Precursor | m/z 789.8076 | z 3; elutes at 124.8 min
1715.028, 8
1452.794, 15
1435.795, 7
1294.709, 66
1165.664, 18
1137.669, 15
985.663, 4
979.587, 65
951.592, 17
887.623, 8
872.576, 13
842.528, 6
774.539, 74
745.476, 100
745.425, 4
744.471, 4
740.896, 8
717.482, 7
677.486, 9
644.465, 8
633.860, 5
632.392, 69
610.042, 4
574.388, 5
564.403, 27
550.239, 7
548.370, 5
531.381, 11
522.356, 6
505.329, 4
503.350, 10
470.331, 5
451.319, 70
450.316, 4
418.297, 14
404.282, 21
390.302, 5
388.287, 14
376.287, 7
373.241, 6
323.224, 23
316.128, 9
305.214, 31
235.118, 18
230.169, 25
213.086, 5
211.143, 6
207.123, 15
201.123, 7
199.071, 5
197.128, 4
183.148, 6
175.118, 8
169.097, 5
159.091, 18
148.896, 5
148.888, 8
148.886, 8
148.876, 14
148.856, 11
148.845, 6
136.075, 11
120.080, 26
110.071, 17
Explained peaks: 451.319 y1+ +K[+304.2071]; 564.403 y2+ +L; 677.486 y3+ +L; 774.539 y4+ +P; 887.623 y5+ +L; 404.282 b1+ +[+304.2071]-V; 503.350 b2+ +V; 632.392 b3+ +E; 745.476 b4+ +L; 842.528 b5+ +P; 979.587 b6+ +H; 1165.664 b7+ +W; 1294.709 b8+ +E; 740.896 b9++ +W; 376.287 a1+; 717.482 a4+; 951.592 a6+; 1137.669 a7+; 183.148 int LP-CO; 207.123 int PH-CO; 211.143 int LP; 235.118 int PH; 316.128 int WE; 550.239 int PHWE; 110.071 imm. H; 159.091 imm. W; 305.214 whole tag
Putative peptide: [+304.2071]-VVELPHWEWLPLLK[+304.2071] (0.99)
Chemical formula: C104[13C]14H181N21[15N]4O25; Calculated monoisotopic mass: 2366.4012 Da; Share of listed intensity explained: 69%; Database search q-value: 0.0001; Taxon: Mus musculus; Observed mass: 2366.401 Da

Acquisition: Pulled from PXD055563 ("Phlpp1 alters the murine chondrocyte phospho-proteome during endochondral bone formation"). Sample from Mus musculus. Digested with trypsin. The instrument in this experiment was Orbitrap Fusion Lumos.